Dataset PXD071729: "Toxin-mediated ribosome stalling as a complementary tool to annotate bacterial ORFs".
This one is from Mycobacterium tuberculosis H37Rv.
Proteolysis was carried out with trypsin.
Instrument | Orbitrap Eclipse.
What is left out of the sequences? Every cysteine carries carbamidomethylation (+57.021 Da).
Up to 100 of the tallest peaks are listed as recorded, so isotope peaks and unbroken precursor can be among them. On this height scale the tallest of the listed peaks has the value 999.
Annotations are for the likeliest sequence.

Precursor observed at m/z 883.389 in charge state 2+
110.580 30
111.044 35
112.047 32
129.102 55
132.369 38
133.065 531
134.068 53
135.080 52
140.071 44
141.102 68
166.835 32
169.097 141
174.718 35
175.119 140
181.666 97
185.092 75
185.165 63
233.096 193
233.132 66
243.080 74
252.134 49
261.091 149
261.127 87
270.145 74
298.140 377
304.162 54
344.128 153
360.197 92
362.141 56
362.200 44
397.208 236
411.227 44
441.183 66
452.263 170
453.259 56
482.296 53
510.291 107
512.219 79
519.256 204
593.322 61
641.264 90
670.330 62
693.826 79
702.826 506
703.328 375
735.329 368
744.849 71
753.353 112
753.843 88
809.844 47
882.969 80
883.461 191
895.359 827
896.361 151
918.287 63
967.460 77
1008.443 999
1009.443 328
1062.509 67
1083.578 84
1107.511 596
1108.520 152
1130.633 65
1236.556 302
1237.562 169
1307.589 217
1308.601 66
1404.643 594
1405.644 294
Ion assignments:
* 175.119 = y1+ +R
* 304.162 = y2+ +E
* 519.256 = y4+ +SQ
* 735.329 = y6+ +SE
* 895.359 = y7+ +C
* 1008.443 = y8+ +L
* 1107.511 = y9+ +V
* 1236.556 = y10+ +E
* 1307.589 = y11+ +A
* 1404.643 = y12+ +P
* 702.826 = y12++
* 753.353 = y13++ +T
* 261.091 = b2+ +EM
* 362.141 = b3+ +T
* 693.826 = y12-H2O++
* 243.080 = b2-H2O+
* 344.128 = b3-H2O+
* 441.183 = b4-H2O+
* 512.219 = b5-H2O+
* 641.264 = b6-H2O+
* 233.096 = a2+
* 141.102 = PA-CO internal
* 169.097 = PA internal
* 252.134 = TPA-H2O internal
* 270.145 = TPA internal
* 298.140 = PAE internal
* 397.208 = PAEV internal
* 510.291 = PAEVL internal
* 703.328 = y12++ isotope
* 896.361 = y7+ isotope
* 1009.443 = y8+ isotope
* 1108.520 = y9+ isotope
* 1237.562 = y10+ isotope
* 1308.601 = y11+ isotope
* 1405.644 = y12+ isotope
Candidate: EMTPAEVLCSESQER, very high, 99%
Elemental formula: C70H116N20O29S2
Monoisotopic mass: 1764.7659 Da
Share of listed intensity explained: 76%
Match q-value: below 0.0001
Species: Mycobacterium tuberculosis
Measured neutral mass: 1764.763 Da
Order taken from the database: E1-M2, S10-E11, S12-Q13